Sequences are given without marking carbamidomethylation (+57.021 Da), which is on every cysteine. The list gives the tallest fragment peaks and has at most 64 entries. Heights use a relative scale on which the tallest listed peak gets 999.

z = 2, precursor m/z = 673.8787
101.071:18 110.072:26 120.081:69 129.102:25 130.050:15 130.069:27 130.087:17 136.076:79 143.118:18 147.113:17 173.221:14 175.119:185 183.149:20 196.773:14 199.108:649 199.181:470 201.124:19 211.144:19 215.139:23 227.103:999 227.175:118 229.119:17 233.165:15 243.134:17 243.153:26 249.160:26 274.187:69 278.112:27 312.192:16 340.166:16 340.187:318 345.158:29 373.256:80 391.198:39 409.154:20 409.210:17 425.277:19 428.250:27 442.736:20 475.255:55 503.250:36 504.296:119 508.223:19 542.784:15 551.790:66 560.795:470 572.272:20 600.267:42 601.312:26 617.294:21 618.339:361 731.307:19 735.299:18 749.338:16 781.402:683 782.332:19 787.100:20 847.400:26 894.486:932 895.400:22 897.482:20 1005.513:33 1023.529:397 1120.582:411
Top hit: LLPELYNMVVR (confidence 99%)
Modified residues: none; Monoisotopic mass: 1345.7428 Da; Mass error: +0.0 ppm; Matched intensity: 90%; Cleavages seen: 9 of 10; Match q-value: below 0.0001; From protein: Alpha-L-fucosidase (LOC127357702, A0A8C4H0D8); Observed mass: 1345.743 Da; Residues the ladder does not order: none
Interpreted peaks: {"136.076": "imm Y", "175.119": "y(1)", "183.149": "int. LP-CO", "199.108": "int. PE-CO", "199.181": "a(2)", "211.144": "int. LP", "215.139": "int. EL-CO", "227.103": "int. PE", "227.175": "b(2)", "243.134": "int. EL", "274.187": "y(2)", "278.112": "int. YN", "340.187": "int. LPE", "345.158": "int. NMV", "373.256": "y(3)", "391.198": "int. LYN", "409.154": "int. YNM", "503.250": "int. PELY", "504.296": "y(4)", "508.223": "int. YNMV", "551.790": "y(9)-H2O²⁺", "560.795": "y(9)²⁺", "601.312": "y(5)-NH3", "617.294": "int. PELYN", "618.339": "y(5)", "781.402": "y(6)", "894.486": "y(7)", "1005.513": "y(8)-H2O", "1023.529": "y(8)", "1120.582": "y(9)"}

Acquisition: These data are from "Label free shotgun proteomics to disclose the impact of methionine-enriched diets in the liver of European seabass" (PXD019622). Organism(s): Dicentrarchus labrax. Sample details: material: liver; time: 85 days of feeding. Digestion was done with trypsin. The mass spectrometer used for acquisition was Q Exactive.